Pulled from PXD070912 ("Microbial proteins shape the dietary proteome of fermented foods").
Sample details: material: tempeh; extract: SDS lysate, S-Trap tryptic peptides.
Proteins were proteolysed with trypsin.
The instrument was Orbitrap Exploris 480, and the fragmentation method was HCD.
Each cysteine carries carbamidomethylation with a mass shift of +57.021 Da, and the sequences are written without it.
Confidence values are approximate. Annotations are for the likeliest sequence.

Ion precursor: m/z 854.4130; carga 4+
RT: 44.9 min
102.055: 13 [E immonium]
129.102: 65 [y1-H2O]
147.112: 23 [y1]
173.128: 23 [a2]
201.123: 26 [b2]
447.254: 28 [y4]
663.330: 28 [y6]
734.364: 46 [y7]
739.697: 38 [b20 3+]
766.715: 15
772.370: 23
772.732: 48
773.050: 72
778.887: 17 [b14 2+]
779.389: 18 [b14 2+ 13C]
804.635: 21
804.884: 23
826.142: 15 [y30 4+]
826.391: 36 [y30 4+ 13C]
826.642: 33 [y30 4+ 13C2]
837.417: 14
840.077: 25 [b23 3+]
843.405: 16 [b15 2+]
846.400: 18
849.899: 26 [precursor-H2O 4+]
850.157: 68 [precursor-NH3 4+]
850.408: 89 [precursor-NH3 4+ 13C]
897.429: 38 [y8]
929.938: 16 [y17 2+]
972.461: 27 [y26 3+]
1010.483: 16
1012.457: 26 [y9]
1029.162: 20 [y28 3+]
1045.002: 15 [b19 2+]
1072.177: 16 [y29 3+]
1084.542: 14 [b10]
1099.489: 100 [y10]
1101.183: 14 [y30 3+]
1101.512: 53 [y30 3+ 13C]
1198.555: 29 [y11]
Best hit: LSEGLGFKHDQESKESTTNKVSDYATDTAQK
Probability: 0.99
Alternative assignments: none found
Calculated mass: 3413.6223 Da
Explained intensity: 80%
Bonds covered: 16 of 30
Stretches of unproven order: G4-L5, G6-D10, Q11-K14, S16-N19, T26-D27, T28-Q30